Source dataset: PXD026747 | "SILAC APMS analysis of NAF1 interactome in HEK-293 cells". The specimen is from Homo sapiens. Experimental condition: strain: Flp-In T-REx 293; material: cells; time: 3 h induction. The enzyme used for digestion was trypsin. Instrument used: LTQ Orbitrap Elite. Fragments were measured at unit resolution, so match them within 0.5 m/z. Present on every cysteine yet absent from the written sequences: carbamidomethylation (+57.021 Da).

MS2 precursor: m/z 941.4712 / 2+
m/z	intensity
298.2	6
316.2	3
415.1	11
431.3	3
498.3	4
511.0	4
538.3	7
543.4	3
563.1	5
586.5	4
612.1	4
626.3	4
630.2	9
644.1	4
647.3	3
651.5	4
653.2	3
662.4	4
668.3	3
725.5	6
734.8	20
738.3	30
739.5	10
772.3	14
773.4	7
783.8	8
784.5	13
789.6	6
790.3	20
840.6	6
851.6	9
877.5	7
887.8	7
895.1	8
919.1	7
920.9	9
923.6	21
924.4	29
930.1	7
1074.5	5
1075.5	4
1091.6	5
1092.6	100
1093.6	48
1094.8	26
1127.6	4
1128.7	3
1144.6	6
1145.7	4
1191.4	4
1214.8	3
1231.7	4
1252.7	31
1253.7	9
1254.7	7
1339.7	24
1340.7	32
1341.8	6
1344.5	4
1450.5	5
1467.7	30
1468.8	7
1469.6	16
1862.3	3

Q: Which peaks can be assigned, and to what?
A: 538.3: y5, 651.5: y6, 738.3: y7, 851.6: y8, 498.3: y10^2, 1092.6: y11, 1252.7: y12, 1339.7: y13, 1467.7: y14, 734.8: y14^2, 783.8: y15^2, 840.6: y16^2, 316.2: b3, 415.1: b4, 543.4: b5, 630.2: b6, 790.3: b7, 1144.6: b11, 1231.7: b12, 1344.5: b13, 1074.5: y11-18, 1450.5: y14-17, 298.2: b3-18, 612.1: b6-18, 772.3: b7-18, 1127.6: b11-17, 1093.6: y11 isotope, 1128.7: b11-17 isotope, 1145.7: b11 isotope, 1253.7: y12 isotope, 1468.8: y14 isotope

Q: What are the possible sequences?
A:
- DSLVQSCPGSLSLCAGVK[Label:2H(4)]: 0.99

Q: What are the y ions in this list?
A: y5, y6, y7, y8, y10, y11, y12, y13, y14, y15 and y16.

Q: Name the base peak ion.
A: m/z 1092.6 is y11: the last 11 residues (PGSLSLCAGVK), charge 1+.

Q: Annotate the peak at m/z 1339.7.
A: m/z 1339.7 is labelled y13, which refers to the last 13 residues (SCPGSLSLCAGVK), charge 1+.